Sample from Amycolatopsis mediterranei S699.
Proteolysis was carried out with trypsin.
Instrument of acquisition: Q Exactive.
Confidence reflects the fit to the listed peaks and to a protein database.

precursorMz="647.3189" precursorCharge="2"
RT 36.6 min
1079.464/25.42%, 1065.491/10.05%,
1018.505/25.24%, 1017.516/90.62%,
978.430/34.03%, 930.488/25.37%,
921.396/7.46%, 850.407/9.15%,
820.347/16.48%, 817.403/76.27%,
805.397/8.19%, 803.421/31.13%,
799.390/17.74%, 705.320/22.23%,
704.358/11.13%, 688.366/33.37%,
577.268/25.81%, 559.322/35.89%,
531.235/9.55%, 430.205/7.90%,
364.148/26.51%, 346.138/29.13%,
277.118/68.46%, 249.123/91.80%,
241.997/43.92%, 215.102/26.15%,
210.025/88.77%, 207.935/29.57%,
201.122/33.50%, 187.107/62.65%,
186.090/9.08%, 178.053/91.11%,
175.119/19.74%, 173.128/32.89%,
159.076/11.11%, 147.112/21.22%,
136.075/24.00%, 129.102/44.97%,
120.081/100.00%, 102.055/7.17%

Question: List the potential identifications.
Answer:
  FESIEEGQQVK, 0.99

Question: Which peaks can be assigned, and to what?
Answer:
102.055: immonium E
120.081: immonium F
129.102: y1-H2O
147.112: y1
173.128: internal SI-CO
201.122: internal SI
249.123: a2
277.118: b2
346.138: b3-H2O
364.148: b3
559.322: y5
688.366: y6
799.390: y7-H2O
817.403: y7
930.488: y8
1017.516: y9

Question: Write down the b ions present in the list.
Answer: b2 and b3.

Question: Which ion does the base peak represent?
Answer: m/z 120.081 = immonium F; the immonium ion of phenylalanine.